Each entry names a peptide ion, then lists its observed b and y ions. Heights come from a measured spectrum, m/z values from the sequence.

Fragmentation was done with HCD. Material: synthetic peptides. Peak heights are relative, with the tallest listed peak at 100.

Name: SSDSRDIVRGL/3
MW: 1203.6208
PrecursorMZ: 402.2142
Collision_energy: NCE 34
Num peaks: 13
132.102 3 y1
175.071 10 b2
189.123 4 y2
290.098 1 b3
345.224 6 y3
414.756 2 y7 2+
444.293 13 y4
458.272 100 y8 2+
515.786 39 y9 2+
557.377 9 y5
559.302 37 y10 2+
648.258 1 b6
672.404 11 y6

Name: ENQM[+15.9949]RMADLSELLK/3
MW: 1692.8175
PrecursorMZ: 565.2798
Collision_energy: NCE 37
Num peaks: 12
147.113 100 y1
244.093 10 b2
260.197 73 y2
373.281 39 y3
502.324 20 y4
589.356 88 y5
661.844 25 y11 2+
702.440 57 y6
725.873 17 y12 2+
817.467 39 y7
888.504 28 y8
1192.509 5 b10

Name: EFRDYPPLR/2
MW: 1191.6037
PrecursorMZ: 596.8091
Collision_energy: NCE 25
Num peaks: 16
175.119 22 y1
277.118 1 b2
385.256 3 y3
404.685 7 b6 2+
433.219 3 b3
453.211 3 b7 2+
458.754 2 y7 2+
482.309 16 y4
509.753 1 b8 2+
532.288 100 y8 2+
548.246 35 b4
645.372 41 y5
711.310 8 b5
760.399 7 y6
808.362 2 b6
1018.499 12 b8

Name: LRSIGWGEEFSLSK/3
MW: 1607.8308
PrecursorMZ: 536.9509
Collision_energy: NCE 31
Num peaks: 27
147.113 14 y1
234.145 46 y2
270.192 6 b2
291.168 6 y5 2+
347.229 20 y3
355.690 1 y6 2+
357.208 16 b6 2+
385.719 18 b7 2+
420.211 1 y7 2+
434.261 45 y4
450.240 5 b8 2+
470.309 23 b4
514.762 1 b9 2+
527.330 100 b5
541.761 2 y9 2+
581.329 70 y5
631.812 1 b11 2+
710.372 85 y6
713.409 69 b6
731.870 2 b13 2+
748.381 1 y13 2+
770.431 54 b7
839.415 29 y7
896.436 65 y8
899.473 27 b8
1028.516 10 b9
1082.515 1 y9

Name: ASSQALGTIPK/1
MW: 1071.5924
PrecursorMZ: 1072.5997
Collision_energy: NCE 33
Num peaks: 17
147.113 5 y1
159.076 5 b2
244.166 100 y2
246.108 1 b3
357.250 24 y3
374.167 36 b4
445.204 77 b5
458.297 14 y4
515.319 50 y5
558.288 72 b6
615.310 17 b7
628.403 25 y6
699.440 9 y7
716.357 49 b8
827.499 3 y8
829.441 15 b9
914.531 2 y9

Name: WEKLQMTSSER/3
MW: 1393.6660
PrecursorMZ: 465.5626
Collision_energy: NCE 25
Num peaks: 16
175.119 27 y1
239.616 5 y4 2+
290.140 9 y5 2+
316.129 4 b2
355.661 4 y6 2+
391.194 25 y3
476.232 16 y8 2+
478.226 100 y4
540.279 43 y9 2+
557.308 5 b4
579.273 95 y5
604.801 99 y10 2+
685.367 11 b5
710.314 48 y6
838.372 15 y7
951.456 16 y8

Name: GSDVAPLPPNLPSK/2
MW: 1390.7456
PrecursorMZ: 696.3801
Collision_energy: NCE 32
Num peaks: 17
145.061 2 b2
147.113 12 y1
234.145 10 y2
260.088 26 b3
331.198 81 y3
359.156 12 b4
376.719 15 y7 2+
430.193 11 b5
481.787 3 y9 2+
517.306 2 y10 2+
640.330 3 b7
655.377 6 y6
752.430 100 y7
865.514 4 y8
948.479 2 b10
962.567 64 y9
1033.604 17 y10

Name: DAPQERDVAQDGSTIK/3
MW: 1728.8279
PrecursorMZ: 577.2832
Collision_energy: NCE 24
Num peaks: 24
147.113 2 y1
187.071 16 b2
260.197 1 y2
284.124 1 b3
361.245 1 y3
374.695 3 y7 2+
406.680 2 b7 2+
410.214 4 y8 2+
456.215 8 b8 2+
491.733 6 b9 2+
505.298 7 y5
555.762 2 b10 2+
595.312 4 y11 2+
613.276 1 b11 2+
620.325 13 y6
659.833 8 y12 2+
723.863 13 y13 2+
748.384 15 y7
772.389 100 y14 2+
812.353 3 b7
819.421 13 y8
911.422 5 b8
918.489 1 y9
982.459 4 b9

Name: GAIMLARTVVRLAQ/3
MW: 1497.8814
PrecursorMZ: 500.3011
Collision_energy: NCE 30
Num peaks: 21
129.066 3 b2
147.076 4 y1
218.114 1 y2
242.150 8 b3
373.190 2 b4
457.268 1 b9 2+
471.796 1 y8 2+
486.274 1 b5
487.299 1 y4
507.314 15 y9 2+
563.856 52 y10 2+
584.853 1 b11 2+
586.367 7 y5
629.377 100 y11 2+
641.395 1 b12 2+
676.913 1 b13 2+
685.436 1 y6
685.919 33 y12 2+
713.413 1 b7
786.483 2 y7
814.460 1 b8

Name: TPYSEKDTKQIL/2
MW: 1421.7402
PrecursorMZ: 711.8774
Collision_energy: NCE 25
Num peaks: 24
132.102 1 y1
199.108 4 b2
245.186 5 y2
362.171 4 b3
373.245 3 y3
449.203 3 b4
501.340 1 y4
525.759 2 b9 2+
578.246 3 b5
589.788 36 b10 2+
602.387 5 y5
612.827 12 y10 2+
646.330 100 b11 2+
661.354 12 y11 2+
706.341 2 b6
717.414 2 y6
821.368 6 b7
845.509 3 y7
922.415 2 b8
974.552 2 y8
1050.510 12 b9
1061.584 4 y9
1178.569 5 b10
1224.647 4 y10

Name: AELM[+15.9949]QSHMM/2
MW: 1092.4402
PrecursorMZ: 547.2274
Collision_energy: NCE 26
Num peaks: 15
150.058 10 y1
201.087 85 b2
281.099 6 y2
314.171 26 b3
390.646 12 y6 2+
418.158 11 y3
447.188 100 y7 2+
461.206 12 b4
505.190 21 y4
589.265 7 b5
633.248 32 y5
780.284 78 y6
813.356 9 b7
893.368 91 y7
944.396 4 b8

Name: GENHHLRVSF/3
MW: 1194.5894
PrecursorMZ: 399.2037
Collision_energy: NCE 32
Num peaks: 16
166.086 42 y1
187.071 23 b2
253.118 18 y2
288.120 4 b5 2+
379.719 33 y6 2+
422.712 26 b7 2+
438.173 5 b4
448.248 33 y7 2+
505.270 25 y8 2+
508.288 26 y4
515.763 7 b9 2+
569.791 6 y9 2+
575.232 5 b5
621.372 72 y5
758.431 100 y6
895.490 3 y7

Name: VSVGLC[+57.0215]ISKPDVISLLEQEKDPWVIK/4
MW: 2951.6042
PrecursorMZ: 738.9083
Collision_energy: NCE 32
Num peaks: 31
147.113 39 y1
187.108 79 b2
260.197 46 y2
343.198 11 b4
359.265 11 y3
456.282 4 b5
571.814 4 y9 2+
628.339 4 b12 2+
636.335 14 y10 2+
642.397 100 y5
670.370 11 y17 3+
692.877 11 y11 2+
713.068 9 y18 3+
728.397 6 b14 2+
757.424 11 y6
779.774 7 y20 3+
792.935 13 y13 2+
803.430 28 b22 3+
833.117 33 y21 3+
870.812 11 y22 3+
889.819 40 y23 3+
922.842 19 y24 3+
951.853 26 y25 3+
1005.051 40 y17 2+
1014.562 18 y8
1112.615 19 y19 2+
1142.620 9 y9
1169.157 8 y20 2+
1271.663 13 y10
1384.747 8 y11
1584.863 6 y13